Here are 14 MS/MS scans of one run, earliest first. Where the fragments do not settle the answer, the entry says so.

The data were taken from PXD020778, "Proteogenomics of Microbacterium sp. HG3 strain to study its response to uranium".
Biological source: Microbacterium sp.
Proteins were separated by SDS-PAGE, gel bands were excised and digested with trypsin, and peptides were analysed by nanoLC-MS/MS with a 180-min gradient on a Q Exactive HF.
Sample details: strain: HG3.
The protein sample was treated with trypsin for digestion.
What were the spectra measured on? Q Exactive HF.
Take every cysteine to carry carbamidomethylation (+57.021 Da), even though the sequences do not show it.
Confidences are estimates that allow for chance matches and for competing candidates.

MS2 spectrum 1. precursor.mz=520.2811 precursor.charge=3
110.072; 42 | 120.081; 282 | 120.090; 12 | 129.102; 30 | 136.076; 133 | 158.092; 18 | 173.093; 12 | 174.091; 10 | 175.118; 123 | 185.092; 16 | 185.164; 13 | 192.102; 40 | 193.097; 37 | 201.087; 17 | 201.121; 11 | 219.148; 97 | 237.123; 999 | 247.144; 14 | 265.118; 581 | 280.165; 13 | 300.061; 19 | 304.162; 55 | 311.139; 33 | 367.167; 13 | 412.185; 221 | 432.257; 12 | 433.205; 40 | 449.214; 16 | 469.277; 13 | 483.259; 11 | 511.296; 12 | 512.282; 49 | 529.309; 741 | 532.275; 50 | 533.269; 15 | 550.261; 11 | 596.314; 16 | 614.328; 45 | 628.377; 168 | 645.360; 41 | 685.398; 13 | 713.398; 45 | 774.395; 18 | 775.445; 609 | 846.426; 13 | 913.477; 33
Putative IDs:
* ARIDASVAELVEER with an M+1 precursor (fairly high)
Modified residues: none
Bonds covered: 8 of 13
Neutral mass: 1557.821 Da (M+1 peak)
Explained peaks: 158.092 [y1-NH3] | 175.118 [y1] | 304.162 [y2] | 433.205 [y3] | 532.275 [y4] | 596.314 [b6-H2O] | 614.328 [b6] | 645.360 [y5] | 685.398 [a7] | 713.398 [b7] | 774.395 [y6] | 913.477 [b9]

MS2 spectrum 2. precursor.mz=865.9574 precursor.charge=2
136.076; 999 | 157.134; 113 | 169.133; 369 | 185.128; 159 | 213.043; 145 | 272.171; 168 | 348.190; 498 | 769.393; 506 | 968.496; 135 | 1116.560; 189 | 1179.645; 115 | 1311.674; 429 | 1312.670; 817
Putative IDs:
* ALYAPVFAQPQPNSAR with an M+1 precursor (fairly high)
Modified residues: none
Bonds covered: 5 of 15
Neutral mass: 1729.900 Da (M+1 peak)
Explained peaks: 136.076 [imm. Y] | 157.134 [a2] | 185.128 [b2] | 348.190 [b3] | 769.393 [y7] | 968.496 [y9] | 1311.674 [y12] | 1312.670 [y12 iso1]

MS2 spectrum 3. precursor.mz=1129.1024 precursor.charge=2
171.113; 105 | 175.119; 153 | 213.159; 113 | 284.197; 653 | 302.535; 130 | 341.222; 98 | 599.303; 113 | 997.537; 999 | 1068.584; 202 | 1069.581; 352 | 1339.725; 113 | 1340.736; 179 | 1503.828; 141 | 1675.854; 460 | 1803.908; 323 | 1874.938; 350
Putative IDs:
* GILVAQ[Deamidated]GDYGTLAPGEQAAGVLR (low)
* GILVAQGDYGTLAPGEQAAGVLR with an M+1 precursor (very low)
The 1 Da shift has two readings: isotope or deamidation.
Neutral mass: 2256.190 Da
Explained peaks, assuming the first: 171.113 [b2] | 175.119 [y1] | 213.159 [int. LV] | 284.197 [b3] | 341.222 [int. AGVL] | 997.537 [y10] | 1068.584 [y11] | 1339.725 [y14] | 1340.736 [y14 iso1] | 1803.908 [y18] | 1874.938 [y19]

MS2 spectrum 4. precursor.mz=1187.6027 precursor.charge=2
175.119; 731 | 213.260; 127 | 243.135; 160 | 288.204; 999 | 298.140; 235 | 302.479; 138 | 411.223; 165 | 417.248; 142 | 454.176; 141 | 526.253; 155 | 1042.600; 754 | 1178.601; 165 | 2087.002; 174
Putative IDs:
* ELAPAELDTFEDQRLVEELR with an M+1 precursor (fairly high)
Modified residues: none
Bonds covered: 6 of 19
Neutral mass: 2373.191 Da (M+1 peak)
Explained peaks: 175.119 [y1] | 243.135 [b2] | 288.204 [y2] | 298.140 [int. PAE] | 411.223 [b4] | 417.248 [y3] | 526.253 [int. PAELD] | 1042.600 [y8] | 1178.601 [parent-NH3++]

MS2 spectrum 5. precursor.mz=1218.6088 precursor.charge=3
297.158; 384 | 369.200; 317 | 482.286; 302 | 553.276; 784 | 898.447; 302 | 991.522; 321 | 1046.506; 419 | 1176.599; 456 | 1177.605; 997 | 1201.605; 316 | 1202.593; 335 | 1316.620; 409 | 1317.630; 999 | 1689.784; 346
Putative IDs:
* LSGHGTPLEVGQPAQLTLYDASVDGVFTEADLHGR with an M+3 precursor (very low)
* LSGHGTPLEVGQPAQITLYDASVDGVFTEADLHGR with an M+3 precursor (very low)
Leucine and isoleucine cannot be told apart here.
Neutral mass: 3652.805 Da (M+3 peak)
Explained peaks, assuming the first: 297.158 [int. QPA] | 369.200 [y3] | 482.286 [y4] | 553.276 [b6] | 898.447 [y8] | 991.522 [b10] | 1176.599 [b12] | 1177.605 [b12 iso1] | 1201.605 [y11] | 1316.620 [y12] | 1317.630 [y12 iso1]

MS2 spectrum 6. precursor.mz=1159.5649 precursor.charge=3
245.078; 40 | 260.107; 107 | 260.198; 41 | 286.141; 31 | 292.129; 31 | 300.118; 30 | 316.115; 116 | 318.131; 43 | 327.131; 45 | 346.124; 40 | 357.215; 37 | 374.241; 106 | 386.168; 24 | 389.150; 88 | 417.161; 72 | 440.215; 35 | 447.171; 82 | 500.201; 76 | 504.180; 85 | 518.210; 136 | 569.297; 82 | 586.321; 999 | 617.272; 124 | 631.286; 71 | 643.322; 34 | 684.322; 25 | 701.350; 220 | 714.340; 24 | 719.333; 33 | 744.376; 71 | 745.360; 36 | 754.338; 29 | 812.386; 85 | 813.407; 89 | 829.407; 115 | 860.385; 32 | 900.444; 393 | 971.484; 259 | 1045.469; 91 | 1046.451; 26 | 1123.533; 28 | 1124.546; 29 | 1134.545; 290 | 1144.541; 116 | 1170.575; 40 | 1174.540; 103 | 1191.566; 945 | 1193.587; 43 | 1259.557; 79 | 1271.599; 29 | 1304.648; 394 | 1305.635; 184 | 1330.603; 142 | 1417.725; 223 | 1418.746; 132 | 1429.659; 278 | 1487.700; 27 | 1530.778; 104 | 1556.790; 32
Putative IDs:
* CVEDLKN[Deamidated]GQVDAVTTDEAILIGYAAQDPDNLK (fairly high)
Modified residues: deamidation on N7
Mass error: +1.8 ppm
Bonds covered: 22 of 31
Neutral mass: 3475.673 Da
Explained peaks: 245.078 [int. ED] | 260.107 [b2] | 260.198 [y2] | 286.141 [int. VDA] | 292.129 [int. GYA] | 300.118 [int. TTD-H2O] | 316.115 [int. DEA] | 318.131 [int. TTD] | 327.131 [int. PDN] | 346.124 [int. TDE] | 357.215 [y3-NH3] | 374.241 [y3] | 386.168 [int. AAQD] | 389.150 [b3] | 417.161 [int. TDEA] | 440.215 [int. PDNL] | 447.171 [int. TTDE] | 504.180 [b4] | 569.297 [y5-NH3] | 586.321 [y5] | 617.272 [b5] | 684.322 [y6-NH3] | 701.350 [y6] | 745.360 [b6] | 812.386 [y7-NH3] | 829.407 [y7] | 860.385 [b7] | 900.444 [y8] | 971.484 [y9] | 1045.469 [b9] | 1134.545 [y10] | 1144.541 [b10] | 1174.540 [y11-NH3] | 1191.566 [y11] | 1259.557 [b11] | 1304.648 [y12] | 1330.603 [b12] | 1417.725 [y13] | 1429.659 [b13]

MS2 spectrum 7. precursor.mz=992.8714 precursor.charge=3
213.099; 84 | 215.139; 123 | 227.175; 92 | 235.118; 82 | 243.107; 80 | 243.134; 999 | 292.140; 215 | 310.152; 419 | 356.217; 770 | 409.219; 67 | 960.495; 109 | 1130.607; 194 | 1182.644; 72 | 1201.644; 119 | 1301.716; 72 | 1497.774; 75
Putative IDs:
* IELLPAGSPAAAFGAALVGASTTEKEIVPHG with an M+2 precursor (low)
Neutral mass: 2975.592 Da (M+2 peak)
Explained peaks: 213.099 [y2] | 215.139 [a2] | 227.175 [int. LL] | 235.118 [int. PH] | 243.134 [b2] | 292.140 [y3-H2O] | 310.152 [y3] | 356.217 [b3] | 409.219 [y4]

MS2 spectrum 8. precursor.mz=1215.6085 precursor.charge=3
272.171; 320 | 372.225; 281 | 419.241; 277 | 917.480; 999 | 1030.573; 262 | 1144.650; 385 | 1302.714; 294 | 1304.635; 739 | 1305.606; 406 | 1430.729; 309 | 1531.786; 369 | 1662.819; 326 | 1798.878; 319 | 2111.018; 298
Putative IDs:
* NAVASGVDRSEFAPETLTHETESALLGALQEFPR with an M+2 precursor (low)
* N[Deamidated]AVASGVDRSEFAPETLTHETESALLGALQEFPR with an M+1 precursor (very low)
The 1 Da shift has two readings: isotope or deamidation.
Neutral mass: 3643.804 Da (M+2 peak)
Explained peaks, assuming the first: 272.171 [y2] | 419.241 [y3] | 917.480 [y8] | 1030.573 [y9] | 1304.635 [b13] | 1531.786 [y14]

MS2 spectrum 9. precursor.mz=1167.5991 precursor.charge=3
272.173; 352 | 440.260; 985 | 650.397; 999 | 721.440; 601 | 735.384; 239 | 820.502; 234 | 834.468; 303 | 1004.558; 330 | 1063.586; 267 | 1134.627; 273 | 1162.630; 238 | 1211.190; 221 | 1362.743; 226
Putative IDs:
* RAGHDVVVAVSAMGDTTDELLDLANEVAPIPAPR with an M+1 precursor (fairly high)
Modified residues: none
Bonds covered: 12 of 33
Neutral mass: 3499.775 Da (M+1 peak)
Explained peaks: 272.173 [y2] | 440.260 [y4] | 650.397 [y6] | 721.440 [y7] | 735.384 [b7] | 820.502 [y8] | 834.468 [b8] | 1004.558 [b10] | 1063.586 [y10] | 1134.627 [y11] | 1162.630 [b12] | 1362.743 [y13]

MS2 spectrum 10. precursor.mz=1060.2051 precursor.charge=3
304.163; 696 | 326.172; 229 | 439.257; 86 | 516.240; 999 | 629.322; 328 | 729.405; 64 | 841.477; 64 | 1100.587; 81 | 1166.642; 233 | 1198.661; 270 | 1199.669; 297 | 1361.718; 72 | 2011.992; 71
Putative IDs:
* GRPVTDVNFLVYFNSGDEPIDLVIPDER with an M+2 precursor (fairly high)
Modified residues: none
Bonds covered: 7 of 27
Neutral mass: 3177.593 Da (M+2 peak)
Explained peaks: 304.163 [y2] | 326.172 [int. PID] | 439.257 [int. PIDL] | 516.240 [y4] | 629.322 [y5] | 841.477 [y7] | 1166.642 [y10] | 1198.661 [b11] | 1199.669 [b11 iso1] | 1361.718 [b12]

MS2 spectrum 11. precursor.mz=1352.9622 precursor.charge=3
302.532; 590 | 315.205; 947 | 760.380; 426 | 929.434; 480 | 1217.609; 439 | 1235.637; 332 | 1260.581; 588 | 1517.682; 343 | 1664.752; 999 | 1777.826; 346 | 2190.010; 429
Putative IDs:
* LEKGEATDETGTSITFWPDAEIFQETTEFDYDTLR with an M+1 precursor (low)
Neutral mass: 4055.865 Da (M+1 peak)
Explained peaks: 929.434 [y7] | 1260.581 [y10] | 1517.682 [y12] | 1664.752 [y13] | 1777.826 [y14] | 2190.010 [y18]

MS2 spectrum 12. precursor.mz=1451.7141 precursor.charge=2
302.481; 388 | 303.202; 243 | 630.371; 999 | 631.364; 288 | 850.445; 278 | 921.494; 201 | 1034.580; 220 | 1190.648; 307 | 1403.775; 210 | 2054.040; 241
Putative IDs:
* EYIGSIDAGFQDAMNVGVLAGYPMVGVK with an M+1 precursor (fairly high)
Modified residues: none
Bonds covered: 7 of 27
Neutral mass: 2901.414 Da (M+1 peak)
Explained peaks: 303.202 [y3] | 630.371 [y6] | 850.445 [y8] | 921.494 [y9] | 1034.580 [y10] | 1190.648 [y12] | 1403.775 [y14]

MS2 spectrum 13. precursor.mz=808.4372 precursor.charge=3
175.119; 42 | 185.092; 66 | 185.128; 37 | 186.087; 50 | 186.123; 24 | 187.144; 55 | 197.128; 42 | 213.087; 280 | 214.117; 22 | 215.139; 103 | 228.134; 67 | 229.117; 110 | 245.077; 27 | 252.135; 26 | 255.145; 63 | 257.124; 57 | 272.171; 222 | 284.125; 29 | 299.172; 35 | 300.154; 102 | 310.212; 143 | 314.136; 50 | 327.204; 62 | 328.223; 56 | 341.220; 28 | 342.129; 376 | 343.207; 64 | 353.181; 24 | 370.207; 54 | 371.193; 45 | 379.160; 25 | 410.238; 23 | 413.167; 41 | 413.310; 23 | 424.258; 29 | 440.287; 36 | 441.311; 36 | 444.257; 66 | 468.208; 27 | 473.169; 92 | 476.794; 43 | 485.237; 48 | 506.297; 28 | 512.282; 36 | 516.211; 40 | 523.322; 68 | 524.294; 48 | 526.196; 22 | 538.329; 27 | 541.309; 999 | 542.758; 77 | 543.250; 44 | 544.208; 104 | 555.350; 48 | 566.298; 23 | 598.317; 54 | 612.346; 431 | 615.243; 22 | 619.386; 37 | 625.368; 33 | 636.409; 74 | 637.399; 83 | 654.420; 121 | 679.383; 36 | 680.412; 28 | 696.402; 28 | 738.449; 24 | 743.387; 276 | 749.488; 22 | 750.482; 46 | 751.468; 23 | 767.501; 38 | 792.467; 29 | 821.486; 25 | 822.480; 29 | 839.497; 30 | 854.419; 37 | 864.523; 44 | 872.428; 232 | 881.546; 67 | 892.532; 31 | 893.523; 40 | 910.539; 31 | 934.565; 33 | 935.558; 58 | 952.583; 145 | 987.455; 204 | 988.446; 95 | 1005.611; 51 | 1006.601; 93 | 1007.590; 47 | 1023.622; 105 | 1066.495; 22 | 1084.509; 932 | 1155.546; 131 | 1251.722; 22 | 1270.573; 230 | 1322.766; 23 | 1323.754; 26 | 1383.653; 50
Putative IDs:
* LTILNVLNSAIDAPDEMAPTAPR with an M+1 precursor (low)
* LTILNVLNASIDAPDEMAPTAPR with an M+1 precursor (very low)
The peaks leave doubt about the order of one residue pair.
Neutral mass: 2422.290 Da (M+1 peak)
Explained peaks, assuming the first: 175.119 [y1] | 185.092 [int. PD-CO] | 185.128 [int. AI] | 187.144 [a2] | 197.128 [b2-H2O] | 213.087 [int. PD] | 214.117 [y4-NH3++] | 215.139 [b2] | 228.134 [int. LN] | 229.117 [int. ID] | 245.077 [int. DE] | 255.145 [y2-NH3] | 272.171 [y2] | 284.125 [int. DAP] | 300.154 [int. AID] | 310.212 [b3-H2O] | 327.204 [int. LNV] | 328.223 [b3] | 341.220 [int. ILN] | 342.129 [int. PDE] | 343.207 [y3] | 371.193 [int. AIDA] | 413.167 [int. APDE] | 413.310 [a4] | 440.287 [int. ILNV] | 441.311 [b4] | 444.257 [y4] | 473.169 [int. PDEM] | 541.309 [y5] | 542.758 [y10++] | 544.208 [int. PDEMA] | 555.350 [b5] | 612.346 [y6] | 636.409 [b6-H2O] | 654.420 [b6] | 743.387 [y7] | 749.488 [b7-H2O] | 750.482 [b7-NH3] | 767.501 [b7] | 854.419 [y8-H2O] | 864.523 [b8-NH3] | 872.428 [y8] | 881.546 [b8] | 987.455 [y9] | 1066.495 [y10-H2O] | 1084.509 [y10] | 1155.546 [y11] | 1270.573 [y12] | 1383.653 [y13]

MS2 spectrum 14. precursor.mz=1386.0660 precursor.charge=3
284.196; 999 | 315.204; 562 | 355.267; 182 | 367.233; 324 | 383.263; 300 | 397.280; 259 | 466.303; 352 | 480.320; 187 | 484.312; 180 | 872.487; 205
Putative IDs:
* VLAVLTPEDFGEQNVQAFGLDKGENIVAVIDVLDVMPAK with an M+2 precursor (low)
* VLAVLTPEDFGEQNVQAFGLDKGEN[Deamidated]IVAVIDVLDVMPAK with an M+1 precursor (very low)
* VLAVLTPEDFGEQN[Deamidated]VQAFGLDKGENIVAVIDVLDVMPAK with an M+1 precursor (very low)
The 1 Da shift has two readings: isotope or deamidation.
Neutral mass: 4155.176 Da (M+2 peak)
Explained peaks, assuming the first: 284.196 [b3] | 315.204 [y3] | 355.267 [a4] | 383.263 [b4] | 397.280 [int. LAVL] | 872.487 [y8]